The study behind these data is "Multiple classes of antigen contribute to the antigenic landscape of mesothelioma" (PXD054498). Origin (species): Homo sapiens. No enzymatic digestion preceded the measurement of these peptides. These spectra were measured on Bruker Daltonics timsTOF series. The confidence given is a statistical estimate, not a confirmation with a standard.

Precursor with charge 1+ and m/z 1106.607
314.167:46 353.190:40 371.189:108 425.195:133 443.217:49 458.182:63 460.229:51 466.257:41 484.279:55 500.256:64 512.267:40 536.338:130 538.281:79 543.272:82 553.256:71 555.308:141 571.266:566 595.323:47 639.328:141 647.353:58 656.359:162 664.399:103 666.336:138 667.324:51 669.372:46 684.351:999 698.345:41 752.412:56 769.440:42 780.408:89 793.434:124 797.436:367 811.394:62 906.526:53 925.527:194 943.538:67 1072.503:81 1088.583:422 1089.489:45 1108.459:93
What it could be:
* EAIEQILKY (prob. 0.80)
* ALEEQLLKY (prob. 0.15)
More than one sequence is compatible with the scan.
Precursor neutral mass: 1105.600 Da
What each peak is (best match): b6 = 684.35, b5 = 571.27, precursor-H2O = 1088.58, b7 = 797.44, b8 = 925.53, a6 = 656.36, b6-H2O = 666.34, b4-H2O = 425.20, y4 = 536.34, y6 = 793.43, internal IEQ = 371.19, y5 = 664.40, b7-NH3 = 780.41, a5 = 543.27, b5-H2O = 553.26, internal IEQI = 484.28, y7 = 906.53, b6-NH3 = 667.32, b4 = 443.22, b3 = 314.17, a7 = 769.44